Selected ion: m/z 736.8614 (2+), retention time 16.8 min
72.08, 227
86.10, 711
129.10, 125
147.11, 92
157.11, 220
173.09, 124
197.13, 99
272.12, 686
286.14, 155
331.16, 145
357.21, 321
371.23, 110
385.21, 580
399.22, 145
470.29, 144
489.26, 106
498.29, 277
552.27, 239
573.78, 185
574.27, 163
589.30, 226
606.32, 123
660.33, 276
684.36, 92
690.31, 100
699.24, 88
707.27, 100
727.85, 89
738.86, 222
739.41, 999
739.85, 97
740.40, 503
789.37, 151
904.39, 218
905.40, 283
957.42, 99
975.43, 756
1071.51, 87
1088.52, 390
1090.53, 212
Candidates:
1) VGDLIADEGNDNLK (99%)
Calculated monoisotopic mass: 1471.7155 Da; Error: -4.9 ppm; Matched intensity: 57%; Cleavages seen: 8 of 13; Source protein: Iron-sulfur cluster insertion protein ErpA (erpA, G4SZ99); Residues: 15-28; Protein's organism: Methylotuvimicrobium alcaliphilum
Peak identities:
72.08, 227 <imm(V)>
86.10, 711 <imm(L/I)>
129.10, 125 <a2>
147.11, 92 <y1>
157.11, 220 <?>
173.09, 124 <?>
197.13, 99 <?>
272.12, 686 <b3>
286.14, 155 <GDL internal>
331.16, 145 <?>
357.21, 321 <y3-NH3>
371.23, 110 <?>
385.21, 580 <b4>
399.22, 145 <GDLI internal>
470.29, 144 <a5>
489.26, 106 <y4>
498.29, 277 <b5>
552.27, 239 <?>
573.78, 185 <?>
574.27, 163 <?>
589.30, 226 <?>
606.32, 123 <?>
660.33, 276 <y6>
684.36, 92 <b7>
690.31, 100 <?>
699.24, 88 <?>
707.27, 100 <?>
727.85, 89 <prec-H2O^2+>
738.86, 222 <?>
739.41, 999 <?>
739.85, 97 <?>
740.40, 503 <?>
789.37, 151 <y7>
904.39, 218 <y8>
905.40, 283 <?>
957.42, 99 <y9-H2O>
975.43, 756 <y9>
1071.51, 87 <y10-NH3>
1088.52, 390 <y10>
1090.53, 212 <?>

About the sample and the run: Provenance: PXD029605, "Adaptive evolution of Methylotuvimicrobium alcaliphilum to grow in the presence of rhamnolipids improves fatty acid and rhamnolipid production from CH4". The sample analysed here came from Methylotuvimicrobium alcaliphilum 20Z. The study asks how a Methylotuvimicrobium alcaliphilum strain adapted by laboratory evolution to tolerate rhamnolipids differs from its parent when grown on methane without rhamnolipids. The wild-type and adapted (DASS) strains were grown in triplicate in Pi medium under methane–air, and cells were harvested at 24 and 48 h for whole-proteome analysis. Proteomic results were combined with metabolite and fatty acid measurements. Sample conditions: material: cells; medium: Pi medium with methane. Enzyme: trypsin. MS instrument: 6550 iFunnel Q-TOF LC/MS.